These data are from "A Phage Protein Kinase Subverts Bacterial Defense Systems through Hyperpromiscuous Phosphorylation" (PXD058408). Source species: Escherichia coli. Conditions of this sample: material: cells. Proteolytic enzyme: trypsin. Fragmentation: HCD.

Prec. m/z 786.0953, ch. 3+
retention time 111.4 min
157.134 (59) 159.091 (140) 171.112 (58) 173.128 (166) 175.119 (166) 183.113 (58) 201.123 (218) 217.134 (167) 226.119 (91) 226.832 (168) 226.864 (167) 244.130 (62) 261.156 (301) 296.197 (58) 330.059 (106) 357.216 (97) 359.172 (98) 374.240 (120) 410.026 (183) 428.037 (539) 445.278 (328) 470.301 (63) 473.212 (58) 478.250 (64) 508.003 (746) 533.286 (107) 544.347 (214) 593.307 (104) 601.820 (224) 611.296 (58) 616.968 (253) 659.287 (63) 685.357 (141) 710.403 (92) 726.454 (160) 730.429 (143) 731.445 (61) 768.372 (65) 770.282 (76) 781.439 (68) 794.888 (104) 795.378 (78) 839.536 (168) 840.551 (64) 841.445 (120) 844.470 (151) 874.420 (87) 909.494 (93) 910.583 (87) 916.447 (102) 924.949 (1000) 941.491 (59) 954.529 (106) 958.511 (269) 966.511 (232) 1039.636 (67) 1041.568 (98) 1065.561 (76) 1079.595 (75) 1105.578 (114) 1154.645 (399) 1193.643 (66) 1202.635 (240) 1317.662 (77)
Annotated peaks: immonium W at 159.091, int. LG at 171.112, a2 at 173.128, b2-H2O at 183.113, b2 at 201.123, y2-NH3 at 244.130, y2 at 261.156, b3-H2O at 296.197, y3-NH3 at 357.216, int. PFN at 359.172, y3 at 374.240, y4 at 445.278, b5 at 470.301, int. PFNN at 473.212, y5 at 544.347, y10-NH3++ at 593.307, y10++ at 601.820, b7 at 726.454, y6 at 730.429, b8 at 839.536, y7 at 844.470, b9 at 910.583, y8-NH3 at 941.491, y8 at 958.511, y9 at 1105.578, b11 at 1154.645, y10 at 1202.635, y11 at 1317.662
Proposed peptide: ISLGVKQLAEDPFNNWVALNK
Reliability: 99%
Mods: none
Formula: C108H170N28O31
Calculated monoisotopic mass: 2355.2587 Da
Mass error: +2.3 ppm
Intensity explained: 42%
Bonds covered: 15 of 20
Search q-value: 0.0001
Source protein: Small ribosomal subunit protein bS1 (rpsA, P0AG69)
Location: 429-449
Protein's organism: Escherichia coli
Observed mass: 2355.264 Da
Order not fixed by the main ion series: I1-S2, L3-V5, K6-Q7, N20-K21